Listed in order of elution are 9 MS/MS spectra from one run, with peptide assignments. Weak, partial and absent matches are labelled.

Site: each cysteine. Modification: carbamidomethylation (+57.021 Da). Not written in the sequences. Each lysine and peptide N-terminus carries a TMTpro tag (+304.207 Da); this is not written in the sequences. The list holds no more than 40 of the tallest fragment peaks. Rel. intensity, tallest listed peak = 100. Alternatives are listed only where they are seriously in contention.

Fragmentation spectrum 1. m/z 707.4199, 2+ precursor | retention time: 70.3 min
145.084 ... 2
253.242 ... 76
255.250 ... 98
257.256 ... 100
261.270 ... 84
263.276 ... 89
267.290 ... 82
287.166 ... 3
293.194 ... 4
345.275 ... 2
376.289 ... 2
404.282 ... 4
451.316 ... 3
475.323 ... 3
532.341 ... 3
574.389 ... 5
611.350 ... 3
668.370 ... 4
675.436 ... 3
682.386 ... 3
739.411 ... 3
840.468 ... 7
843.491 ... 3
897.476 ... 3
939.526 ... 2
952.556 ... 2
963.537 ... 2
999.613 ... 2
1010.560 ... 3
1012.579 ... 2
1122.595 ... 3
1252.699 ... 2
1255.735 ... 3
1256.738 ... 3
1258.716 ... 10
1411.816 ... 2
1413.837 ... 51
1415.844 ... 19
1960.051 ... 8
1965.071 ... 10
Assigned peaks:
376.289  a1
404.282  b1
451.316  y1
475.323  b2
574.389  b3
611.350  y2
668.370  y3
675.436  b4
739.411  y4
840.468  y5
939.526  y6
963.537  b7
1010.560  y7
1413.837  precursor
Call: VAVTAGCK (very likely)
Theoretical neutral mass: 1412.8307 Da

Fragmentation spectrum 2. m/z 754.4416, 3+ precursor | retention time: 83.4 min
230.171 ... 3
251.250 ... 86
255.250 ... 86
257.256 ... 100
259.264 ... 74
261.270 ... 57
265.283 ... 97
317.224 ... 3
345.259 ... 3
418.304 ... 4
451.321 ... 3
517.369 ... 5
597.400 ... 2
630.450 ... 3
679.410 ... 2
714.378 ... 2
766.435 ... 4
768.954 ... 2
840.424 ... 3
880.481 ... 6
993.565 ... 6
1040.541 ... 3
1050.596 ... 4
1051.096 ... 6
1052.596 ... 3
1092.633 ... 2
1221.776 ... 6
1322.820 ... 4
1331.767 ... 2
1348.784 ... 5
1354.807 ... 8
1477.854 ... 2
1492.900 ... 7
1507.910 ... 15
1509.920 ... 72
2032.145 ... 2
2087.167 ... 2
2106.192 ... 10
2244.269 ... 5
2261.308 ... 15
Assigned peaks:
451.321  y1
768.954  b9^2+
840.424  y4
1040.541  y6
1221.776  b6
1322.820  b7
2261.308  precursor
Call: GKINSITVDNCK (very likely)
Theoretical neutral mass: 2260.3031 Da

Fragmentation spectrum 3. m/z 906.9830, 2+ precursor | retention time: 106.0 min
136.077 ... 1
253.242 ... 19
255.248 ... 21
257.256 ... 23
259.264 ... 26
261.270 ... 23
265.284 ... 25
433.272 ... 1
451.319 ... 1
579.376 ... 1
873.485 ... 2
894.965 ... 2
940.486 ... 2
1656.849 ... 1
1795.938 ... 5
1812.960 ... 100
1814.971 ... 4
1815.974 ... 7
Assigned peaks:
136.077  immonium Y
433.272  b1
451.319  y1
579.376  y2
873.485  y4
940.486  b5
1812.960  precursor
Call: QMFTQMYQK (very likely)
Theoretical neutral mass: 1811.9559 Da

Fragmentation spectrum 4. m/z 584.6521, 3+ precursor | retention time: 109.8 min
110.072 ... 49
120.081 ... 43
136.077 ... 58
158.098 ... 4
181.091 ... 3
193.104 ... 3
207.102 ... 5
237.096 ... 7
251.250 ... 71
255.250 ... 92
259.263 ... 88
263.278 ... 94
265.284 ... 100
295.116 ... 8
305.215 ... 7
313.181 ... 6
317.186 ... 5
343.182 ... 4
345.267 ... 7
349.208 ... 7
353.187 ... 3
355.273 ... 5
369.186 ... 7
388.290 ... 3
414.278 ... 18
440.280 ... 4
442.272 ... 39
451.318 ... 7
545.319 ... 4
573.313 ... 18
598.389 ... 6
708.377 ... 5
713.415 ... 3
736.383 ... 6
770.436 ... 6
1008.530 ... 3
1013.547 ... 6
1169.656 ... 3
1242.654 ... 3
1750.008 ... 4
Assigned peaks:
110.072  immonium H
120.081  immonium F
136.077  immonium Y
305.215  cleaved tag
414.278  a1
442.272  b1
451.318  y1
545.319  a2
573.313  b2
598.389  y2
708.377  a3
713.415  y3
736.383  b3
770.436  y4
Call: HMYVFGDFK (near certain)
Theoretical neutral mass: 1750.9362 Da

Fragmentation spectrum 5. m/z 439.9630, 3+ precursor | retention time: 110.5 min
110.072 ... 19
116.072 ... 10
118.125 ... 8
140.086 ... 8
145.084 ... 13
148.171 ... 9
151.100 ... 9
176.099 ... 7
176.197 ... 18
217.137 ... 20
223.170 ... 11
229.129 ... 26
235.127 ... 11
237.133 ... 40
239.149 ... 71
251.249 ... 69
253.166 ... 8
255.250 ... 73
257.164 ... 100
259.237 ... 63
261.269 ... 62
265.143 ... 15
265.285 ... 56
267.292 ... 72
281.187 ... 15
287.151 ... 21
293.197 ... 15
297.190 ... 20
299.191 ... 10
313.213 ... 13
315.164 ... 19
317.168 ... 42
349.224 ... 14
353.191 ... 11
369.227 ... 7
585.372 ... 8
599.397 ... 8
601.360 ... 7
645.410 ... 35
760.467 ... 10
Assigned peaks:
645.410  y5
Call: VLRPFLLR (toss-up)

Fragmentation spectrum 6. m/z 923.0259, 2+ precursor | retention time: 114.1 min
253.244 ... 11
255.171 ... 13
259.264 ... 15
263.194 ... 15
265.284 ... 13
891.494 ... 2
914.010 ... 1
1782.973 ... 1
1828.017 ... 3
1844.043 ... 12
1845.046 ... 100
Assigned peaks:
914.010  precursor-H2O^2+
1845.046  precursor
Call: ILIGDPGCTYK (toss-up)

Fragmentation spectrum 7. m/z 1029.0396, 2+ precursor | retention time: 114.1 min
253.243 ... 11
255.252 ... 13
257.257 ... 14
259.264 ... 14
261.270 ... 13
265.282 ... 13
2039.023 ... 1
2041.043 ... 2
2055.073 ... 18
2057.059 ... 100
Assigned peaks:
2057.059  precursor
Call: FTVMYNEQMASK (toss-up)

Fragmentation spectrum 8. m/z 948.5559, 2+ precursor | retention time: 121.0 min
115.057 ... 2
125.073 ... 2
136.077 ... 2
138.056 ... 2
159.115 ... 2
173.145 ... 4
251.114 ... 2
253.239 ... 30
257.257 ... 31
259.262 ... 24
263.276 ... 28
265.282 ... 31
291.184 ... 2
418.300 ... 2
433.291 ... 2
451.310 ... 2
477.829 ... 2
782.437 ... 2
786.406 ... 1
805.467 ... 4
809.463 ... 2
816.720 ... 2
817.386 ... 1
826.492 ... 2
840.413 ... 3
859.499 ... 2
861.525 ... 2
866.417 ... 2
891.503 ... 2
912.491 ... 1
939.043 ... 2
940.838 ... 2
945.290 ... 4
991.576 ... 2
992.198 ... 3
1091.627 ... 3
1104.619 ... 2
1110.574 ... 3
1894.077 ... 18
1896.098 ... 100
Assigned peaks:
418.300  b1
805.467  y4
991.576  y6
1091.627  b7
1896.098  precursor
Call: IWTVTVSPEQK (very likely)
Theoretical neutral mass: 1895.1013 Da

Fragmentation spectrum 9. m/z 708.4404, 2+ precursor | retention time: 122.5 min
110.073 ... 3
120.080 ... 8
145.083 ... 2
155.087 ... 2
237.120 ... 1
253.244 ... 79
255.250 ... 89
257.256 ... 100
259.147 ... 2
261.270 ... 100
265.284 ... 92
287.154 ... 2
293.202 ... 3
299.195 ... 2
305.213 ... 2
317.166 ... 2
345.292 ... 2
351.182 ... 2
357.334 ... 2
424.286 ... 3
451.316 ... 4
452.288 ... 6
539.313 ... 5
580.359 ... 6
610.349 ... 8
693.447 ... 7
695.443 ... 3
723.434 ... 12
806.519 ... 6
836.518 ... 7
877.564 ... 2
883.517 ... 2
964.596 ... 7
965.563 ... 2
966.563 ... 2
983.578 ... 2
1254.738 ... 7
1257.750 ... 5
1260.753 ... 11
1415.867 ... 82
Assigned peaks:
120.080  immonium F
305.213  cleaved tag
424.286  a1
451.316  y1
539.313  b2
580.359  y2
610.349  b3
693.447  y3
695.443  a4
723.434  b4
806.519  y4
836.518  b5
877.564  y5
964.596  y6
965.563  b6
1415.867  precursor
Call: FSALLEK (very likely)
Theoretical neutral mass: 1414.8681 Da

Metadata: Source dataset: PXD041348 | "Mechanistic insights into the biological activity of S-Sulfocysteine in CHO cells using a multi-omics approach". This one is from Cricetulus griseus. Sample conditions: run type: fraction series; strain: CHO-K1 GS; material: cells; extract: tryptic peptides, high pH reversed-phase fraction; fraction: fraction 4. Digest: trypsin. Note that the instrument was timsTOF Pro.